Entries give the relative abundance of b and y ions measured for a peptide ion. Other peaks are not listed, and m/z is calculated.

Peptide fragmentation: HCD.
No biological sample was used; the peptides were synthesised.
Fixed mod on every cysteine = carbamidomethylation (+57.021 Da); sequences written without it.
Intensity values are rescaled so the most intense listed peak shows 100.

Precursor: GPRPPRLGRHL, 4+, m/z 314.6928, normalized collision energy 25
132.102	34	y_1+
156.095	8	b_3++
269.161	4	y_2+
311.183	21	b_3+
315.863	6	y_8+++
329.870	22	b_9+++
331.198	4	b_6++
367.897	16	y_9+++
375.556	64	b_10+++
400.247	52	y_10+++
416.251	10	b_8++
424.764	29	y_7++
425.262	16	y_3+
473.291	74	y_8++
482.283	6	y_4+
494.302	100	b_9++

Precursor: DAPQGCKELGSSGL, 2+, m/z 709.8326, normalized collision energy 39
132.102	84	y_1+
187.071	18	b_2+
189.123	100	y_2+
276.155	38	y_3+
284.124	5	b_3+
363.187	7	y_4+
379.169	5	b_7++
412.183	4	b_4+
420.209	7	y_5+
469.204	8	b_5+
500.232	3	b_9++
533.293	6	y_6+
572.259	5	b_11++
616.801	6	y_12++
629.235	3	b_6+
662.336	3	y_7+
757.330	9	b_7+
790.430	8	y_8+
886.372	11	b_8+
950.461	4	y_9+
999.456	4	b_9+
1007.483	15	y_10+

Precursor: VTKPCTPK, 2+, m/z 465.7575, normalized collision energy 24
147.113	2	y_1+
201.123	20	b_2+
244.166	5	y_2+
329.218	3	b_3+
345.213	4	y_3+
365.699	49	y_6++
416.223	42	y_7++
602.297	100	y_5+
687.349	4	b_6+
730.392	35	y_6+
831.439	15	y_7+

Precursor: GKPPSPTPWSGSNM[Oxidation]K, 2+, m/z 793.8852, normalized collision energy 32
147.113	2	y_1+
186.124	6	b_2+
283.176	3	b_3+
294.148	2	y_2+
461.708	1	y_8++
467.261	2	b_5+
552.245	2	y_5+
560.758	2	y_10++
604.274	1	y_11++
639.277	2	y_6+
647.315	3	b_13++
652.801	5	y_12++
665.362	2	b_7+
701.327	100	y_13++
922.409	8	y_8+
1023.456	1	y_9+
1120.509	4	y_10+
1207.541	2	y_11+
1293.622	1	b_13+
1304.594	9	y_12+
1401.647	2	y_13+

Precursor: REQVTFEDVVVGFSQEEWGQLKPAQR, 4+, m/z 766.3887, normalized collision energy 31
175.119	7	y_1+
286.151	1	b_2+
303.178	2	y_2+
307.666	2	b_5++
374.215	2	y_3+
381.201	1	b_6++
414.210	3	b_3+
445.722	6	b_7++
449.267	2	y_8++
471.267	69	y_4+
503.235	26	b_8++
513.278	15	b_4+
542.307	6	y_9++
552.770	26	b_9++
568.622	2	y_14+++
599.362	15	y_5+
602.304	12	b_10++
606.828	7	y_10++
614.326	18	b_5+
620.651	6	y_16+++
651.838	2	b_11++
671.349	9	y_11++
680.349	2	b_12++
712.446	7	y_6+
735.378	10	y_12++
761.394	14	b_6+
778.894	32	y_13++
840.505	2	y_7+
852.429	29	y_14++
880.939	100	y_15++
890.437	8	b_7+
897.526	13	y_8+
930.474	53	y_16++
980.008	18	y_17++
1005.464	66	b_8+
1029.542	1	y_18++
1083.606	9	y_9+
1087.055	2	y_19++
1104.532	44	b_9+
1203.600	22	b_10+
1212.648	4	y_10+
1302.669	2	b_11+
1341.691	3	y_11+
1359.690	3	b_12+

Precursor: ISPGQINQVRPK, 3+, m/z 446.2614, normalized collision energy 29
147.113	1	y_1+
201.123	21	b_2+
244.166	6	y_2+
371.222	1	y_6++
400.267	9	y_3+
427.764	2	y_7++
491.793	5	y_8++
499.335	9	y_4+
520.304	17	y_9++
568.830	100	y_10++
612.346	28	y_11++
627.394	6	y_5+
741.437	15	y_6+
854.521	10	y_7+
982.579	1	y_8+
1039.601	5	y_9+

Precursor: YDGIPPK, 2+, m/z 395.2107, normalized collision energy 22
147.113	5	y_1+
244.166	9	y_2+
279.098	29	b_2+
313.679	1	y_6++
336.119	17	b_3+
341.218	100	y_3+
449.203	6	b_4+
454.302	2	y_4+
511.324	45	y_5+
546.256	2	b_5+
626.351	46	y_6+
643.309	1	b_6+

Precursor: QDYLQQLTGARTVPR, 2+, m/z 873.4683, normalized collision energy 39
175.119	49	y_1+
244.093	100	b_2+
272.172	56	y_2+
371.240	12	y_3+
378.727	5	y_7++
407.156	95	b_3+
429.251	6	y_8++
472.288	18	y_4+
485.793	7	y_9++
520.240	15	b_4+
549.823	5	y_10++
613.852	13	y_11++
648.299	8	b_5+
670.394	13	y_12++
699.426	4	y_6+
751.926	95	y_13++
756.448	7	y_7+
786.412	2	b_14++
809.439	6	y_14++
857.495	8	y_8+
970.579	9	y_9+
1098.638	8	y_10+
1226.696	9	y_11+
1274.649	3	b_11+
1375.696	3	b_12+
1571.818	2	b_14+

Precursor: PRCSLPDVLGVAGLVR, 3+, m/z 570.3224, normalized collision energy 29
175.119	4	y_1+
251.116	1	b_4++
254.161	1	b_2+
258.169	1	y_5++
274.187	2	y_2+
307.658	1	b_5++
307.703	2	y_6++
336.214	1	y_7++
356.184	2	b_6++
387.271	3	y_3+
392.756	3	y_8++
413.697	35	b_7++
414.192	14	b_3+
442.290	1	y_9++
444.293	35	y_4+
463.232	28	b_8++
501.224	2	b_4+
515.330	48	y_5+
519.774	7	b_9++
548.284	17	b_10++
597.819	3	b_11++
614.308	18	b_5+
614.398	14	y_6+
633.337	1	b_12++
661.848	1	b_13++
671.420	100	y_7+
728.403	1	y_14++
784.504	21	y_8+
826.388	31	b_7+
883.572	2	y_9+
925.456	32	b_8+
998.599	2	y_10+
1038.540	3	b_9+
1095.562	10	b_10+
1194.630	1	b_11+

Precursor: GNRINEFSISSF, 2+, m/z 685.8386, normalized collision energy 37
166.086	100	y_1+
172.072	3	b_2+
253.118	56	y_2+
328.173	20	b_3+
340.150	8	y_3+
342.675	2	b_6++
416.209	1	b_7++
441.257	8	b_4+
459.725	2	b_8++
555.300	15	b_5+
684.342	55	b_6+
831.411	26	b_7+
918.443	67	b_8+
1031.527	14	b_9+
1118.559	8	b_10+
1205.591	2	b_11+

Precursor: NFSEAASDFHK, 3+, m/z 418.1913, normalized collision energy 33
147.113	28	y_1+
216.124	18	y_3++
262.119	18	b_2+
273.637	5	y_4++
284.172	65	y_2+
317.153	34	y_5++
352.672	26	y_6++
388.190	17	y_7++
431.240	69	y_3+
452.712	5	y_8++
496.228	4	y_9++
546.267	38	y_4+
633.299	100	y_5+
704.336	66	y_6+
775.373	65	y_7+
904.416	9	y_8+
991.448	7	y_9+